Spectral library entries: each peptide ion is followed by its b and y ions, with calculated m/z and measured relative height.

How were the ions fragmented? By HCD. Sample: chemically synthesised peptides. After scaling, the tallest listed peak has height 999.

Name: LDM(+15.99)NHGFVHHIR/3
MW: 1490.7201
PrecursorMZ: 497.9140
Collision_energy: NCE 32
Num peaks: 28
175.119 470 y1
213.135 270 y3^2+
229.118 220 b2
281.664 519 y4^2+
288.203 460 y2
331.198 100 y5^2+
342.642 30 b6^2+
376.154 40 b3
404.732 30 y6^2+
425.262 999 y3
433.243 300 y7^2+
490.197 20 b4
501.773 629 y8^2+
558.794 350 y9^2+
562.321 739 y4
602.769 40 b10^2+
627.255 30 b5
632.312 420 y10^2+
661.389 240 y5
684.277 50 b6
689.825 909 y11^2+
808.458 180 y6
831.345 160 b7
865.479 579 y7
930.414 160 b8
1002.538 80 y8
1067.473 40 b9
1116.581 30 y9

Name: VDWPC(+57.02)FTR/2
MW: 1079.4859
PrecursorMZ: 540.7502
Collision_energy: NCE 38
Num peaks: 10
175.119 80 y1
215.103 60 b2
276.167 30 y2
340.663 180 y5^2+
423.235 110 y3
433.703 10 y6^2+
583.266 200 y4
680.318 999 y5
866.398 210 y6
981.425 90 y7

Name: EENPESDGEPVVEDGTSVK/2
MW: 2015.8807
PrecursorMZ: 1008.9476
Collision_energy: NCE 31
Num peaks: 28
147.113 50 y1
246.181 40 y2
259.092 120 b2
333.213 70 y3
373.135 80 b3
434.261 20 y4
470.188 20 b4
491.282 270 y5
515.774 20 y10^2+
599.231 20 b5
606.309 190 y6
686.263 20 b6
735.352 240 y7
801.290 20 b7
822.884 170 y16^2+
834.420 220 y8
858.311 20 b8
879.905 10 y17^2+
933.489 30 y9
987.354 40 b9
1030.542 999 y10
1159.584 50 y11
1183.475 10 b11
1216.606 240 y12
1331.633 130 y13
1418.665 230 y14
1547.707 30 y15
1644.760 90 y16

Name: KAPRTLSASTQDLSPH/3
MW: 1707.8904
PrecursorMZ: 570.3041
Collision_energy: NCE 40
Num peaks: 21
156.077 899 y1
200.139 50 b2
253.130 999 y2
340.162 140 y3
377.732 20 b7^2+
413.251 20 b8^2+
453.246 70 y4
456.767 20 b9^2+
507.291 10 b10^2+
554.341 10 b5
568.273 100 y5
628.833 40 b12^2+
667.425 30 b6
696.331 30 y6
754.457 30 b7
755.386 20 y14^2+
790.905 10 y15^2+
825.494 70 b8
912.526 40 b9
1013.574 20 b10
1256.659 10 b12

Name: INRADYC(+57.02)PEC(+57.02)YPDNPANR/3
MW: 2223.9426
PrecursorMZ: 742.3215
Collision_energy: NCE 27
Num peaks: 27
175.119 30 y1
229.130 20 y4^2+
289.162 20 y2
392.191 270 y7^2+
447.200 40 b7^2+
457.252 140 y4
473.723 80 y8^2+
495.727 20 b8^2+
553.738 20 y9^2+
560.248 80 b9^2+
570.299 70 b5
571.295 220 y5
640.263 80 b10^2+
666.786 150 y11^2+
686.322 90 y6
721.795 30 b11^2+
733.363 140 b6
746.801 20 y12^2+
783.374 999 y7
893.393 460 b7
946.438 210 y8
1106.468 170 y9
1119.489 150 b9
1235.511 20 y10
1279.519 90 b10
1332.564 70 y11
1442.583 90 b11

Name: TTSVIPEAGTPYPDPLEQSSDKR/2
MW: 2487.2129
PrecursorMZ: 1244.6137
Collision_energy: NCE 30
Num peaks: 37
175.119 60 y1
203.103 50 b2
290.135 50 b3
303.214 230 y2
389.203 430 b4
418.241 10 y3
502.287 180 b5
505.273 20 y4
592.305 50 y5
599.340 10 b6
636.315 20 y11^2+
720.363 80 y6
728.383 20 b7
766.373 60 y13^2+
799.420 50 b8
816.897 20 y14^2+
845.408 20 y15^2+
849.406 40 y7
856.441 30 b9
880.926 70 y16^2+
957.489 110 b10
993.974 999 y18^2+
1050.516 170 y19^2+
1059.543 809 y9
1100.050 20 y20^2+
1143.566 50 y21^2+
1174.570 10 y10
1217.605 50 b12
1271.623 260 y11
1429.685 50 b14
1434.686 20 y12
1531.739 460 y13
1632.786 50 y14
1689.808 130 y15
1760.845 50 y16
1889.888 20 y17
1986.940 430 y18

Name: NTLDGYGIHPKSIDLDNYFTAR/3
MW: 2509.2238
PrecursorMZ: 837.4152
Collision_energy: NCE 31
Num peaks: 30
175.119 180 y1
216.098 999 b2
246.156 70 y2
329.182 140 b3
347.204 90 y3
444.209 40 b4
494.272 220 y4
657.336 160 y5
721.867 90 y12^2+
756.378 230 b14^2+
770.394 539 y13^2+
771.378 739 y6
838.923 340 y14^2+
886.405 270 y7
895.465 20 y15^2+
923.976 320 y16^2+
971.458 60 b9
999.489 430 y8
1005.508 210 y17^2+
1034.018 659 y18^2+
1082.521 110 b19^2+
1091.532 999 y19^2+
1114.516 270 y9
1148.074 599 y20^2+
1198.598 30 y21^2+
1227.600 120 y10
1314.632 350 y11
1442.727 120 y12
1539.780 879 y13
1676.839 60 y14

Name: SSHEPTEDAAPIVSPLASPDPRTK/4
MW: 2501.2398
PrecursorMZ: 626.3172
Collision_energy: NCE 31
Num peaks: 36
147.113 30 y1
251.161 80 y4^2+
312.130 40 b3
357.201 140 y6^2+
384.662 20 b7^2+
400.717 90 y7^2+
436.235 20 y8^2+
441.173 220 b4
442.175 380 b8^2+
477.694 350 b9^2+
493.284 619 y14^3+
501.314 999 y4
513.212 90 b10^2+
516.963 40 y15^3+
538.226 30 b5
541.304 200 y10^2+
561.739 20 b11^2+
584.820 190 y11^2+
616.341 20 y5
618.281 10 b12^2+
634.354 320 y12^2+
639.273 60 b6
690.896 100 y13^2+
713.394 150 y6
739.422 859 y14^2+
768.316 50 b7
774.941 60 y15^2+
800.426 120 y7
871.463 70 y8
883.343 150 b8
954.380 230 b9
984.547 20 y9
1025.417 230 b10
1081.600 150 y10
1168.632 90 y11
1267.700 60 y12

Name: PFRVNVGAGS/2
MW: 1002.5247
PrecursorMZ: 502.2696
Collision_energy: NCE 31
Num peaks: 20
106.050 420 y1
163.071 939 y2
234.108 90 y3
245.128 60 b2
291.130 110 y4
307.674 340 b5^2+
357.208 300 b6^2+
385.719 659 b7^2+
390.198 50 y5
401.230 270 b3
421.238 270 b8^2+
449.748 120 b9^2+
500.298 50 b4
614.341 470 b5
713.409 430 b6
759.411 160 y8
770.431 979 b7
841.468 999 b8
898.489 270 b9
906.479 180 y9

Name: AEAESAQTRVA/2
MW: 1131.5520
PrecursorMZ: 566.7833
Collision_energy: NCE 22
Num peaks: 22
189.123 220 y2
201.087 999 b2
272.124 390 b3
345.224 180 y3
366.704 20 y7^2+
401.167 430 b4
431.225 30 y8^2+
446.272 380 y4
466.743 569 y9^2+
472.725 809 b9^2+
488.199 170 b5
522.259 919 b10^2+
531.265 100 y10^2+
559.236 190 b6
574.331 480 y5
645.368 420 y6
687.294 140 b7
732.400 909 y7
788.342 70 b8
861.442 420 y8
932.480 779 y9
944.443 290 b9

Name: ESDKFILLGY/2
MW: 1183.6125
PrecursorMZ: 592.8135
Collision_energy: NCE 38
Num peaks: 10
182.081 999 y1
217.082 10 b2
239.103 769 y2
332.109 20 b3
352.187 60 y3
460.204 90 b4
607.272 180 b5
720.356 260 b6
833.440 150 b7
946.524 10 b8

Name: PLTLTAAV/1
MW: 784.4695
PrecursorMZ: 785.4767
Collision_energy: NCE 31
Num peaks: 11
189.123 50 y2
211.144 400 b2
260.160 30 y3
312.192 999 b3
361.208 40 y4
425.276 300 b4
474.292 30 y5
526.324 270 b5
575.340 20 y6
597.361 260 b6
668.398 180 b7

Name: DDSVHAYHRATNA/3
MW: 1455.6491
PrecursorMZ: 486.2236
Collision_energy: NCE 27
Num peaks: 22
204.098 20 y2
231.061 280 b2
318.093 70 b3
335.175 20 y6^2+
416.707 20 y7^2+
452.225 70 y8^2+
463.194 20 b8^2+
520.755 509 y9^2+
532.284 60 y5
541.244 20 b9^2+
554.221 30 b5
570.289 250 y10^2+
576.763 20 b10^2+
613.805 999 y11^2+
625.258 20 b6
627.286 120 b11^2+
669.343 60 y6
671.318 180 y12^2+
684.308 320 b12^2+
788.321 10 b7
832.406 50 y7
903.443 50 y8

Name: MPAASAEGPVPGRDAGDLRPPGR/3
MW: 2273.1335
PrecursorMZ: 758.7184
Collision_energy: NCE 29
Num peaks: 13
300.138 154 b3
348.219 999 y6^2+
426.246 77 y4
469.762 384 y9^2+
682.363 77 y13^2+
808.934 230 y16^2+
873.456 77 y17^2+
908.974 77 y18^2+
952.490 154 y19^2+
988.009 77 y20^2+
1023.527 154 y21^2+
1072.054 77 y22^2+
1579.717 230 b17